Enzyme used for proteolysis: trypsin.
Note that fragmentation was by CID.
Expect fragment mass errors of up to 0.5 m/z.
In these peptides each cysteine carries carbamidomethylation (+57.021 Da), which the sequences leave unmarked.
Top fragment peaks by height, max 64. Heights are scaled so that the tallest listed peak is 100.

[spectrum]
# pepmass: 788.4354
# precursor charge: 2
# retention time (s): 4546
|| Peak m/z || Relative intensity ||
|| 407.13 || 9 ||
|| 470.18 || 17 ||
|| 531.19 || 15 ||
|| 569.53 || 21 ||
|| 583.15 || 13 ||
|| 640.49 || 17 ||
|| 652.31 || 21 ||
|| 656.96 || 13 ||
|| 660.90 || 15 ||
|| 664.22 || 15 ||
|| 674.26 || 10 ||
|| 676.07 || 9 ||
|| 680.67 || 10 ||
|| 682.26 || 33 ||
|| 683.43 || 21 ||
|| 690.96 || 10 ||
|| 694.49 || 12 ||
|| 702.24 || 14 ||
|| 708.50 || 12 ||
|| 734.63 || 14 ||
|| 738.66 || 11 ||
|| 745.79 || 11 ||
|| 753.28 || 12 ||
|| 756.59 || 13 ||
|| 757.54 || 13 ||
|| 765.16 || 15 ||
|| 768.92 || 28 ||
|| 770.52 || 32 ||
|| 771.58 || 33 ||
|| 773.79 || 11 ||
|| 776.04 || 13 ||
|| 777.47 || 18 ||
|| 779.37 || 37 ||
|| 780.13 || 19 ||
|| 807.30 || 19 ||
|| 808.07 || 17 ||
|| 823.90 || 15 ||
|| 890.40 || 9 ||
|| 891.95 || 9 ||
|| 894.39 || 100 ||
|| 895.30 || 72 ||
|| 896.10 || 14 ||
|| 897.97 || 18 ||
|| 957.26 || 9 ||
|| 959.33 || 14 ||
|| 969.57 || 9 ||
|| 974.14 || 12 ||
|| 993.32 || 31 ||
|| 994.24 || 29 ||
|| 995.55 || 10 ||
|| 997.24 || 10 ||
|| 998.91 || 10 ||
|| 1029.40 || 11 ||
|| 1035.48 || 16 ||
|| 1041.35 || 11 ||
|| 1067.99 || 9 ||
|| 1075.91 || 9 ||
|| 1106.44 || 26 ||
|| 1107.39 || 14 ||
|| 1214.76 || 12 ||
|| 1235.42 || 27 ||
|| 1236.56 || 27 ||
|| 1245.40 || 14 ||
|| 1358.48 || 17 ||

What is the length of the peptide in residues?
The peptide has 15 residues.

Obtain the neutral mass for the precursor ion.
Take the m/z, subtract 1.00728, multiply what remains by 2, and you get 1574.856 Da.

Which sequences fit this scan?
AIGVELVSFEEAIAK (confident, 99%)

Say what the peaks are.
470.18 → b5
531.19 → y5
583.15 → b6
664.22 → b7-H2O
682.26 → b7
779.37 → prec-H2O²⁺
807.30 → y7
894.39 → y8
895.30 → y8 13C
993.32 → y9
1106.44 → y10
1107.39 → y10 13C
1235.42 → y11
1245.40 → b12
1358.48 → b13

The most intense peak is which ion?
m/z 894.39 is due to y8, that is, the last 8 residues (SFEEAIAK), charge 1+.

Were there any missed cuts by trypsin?
Missed sites: 0.

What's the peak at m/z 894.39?
The ion observed at m/z 894.39 is y8. It represents the last 8 residues (SFEEAIAK), charge 1+.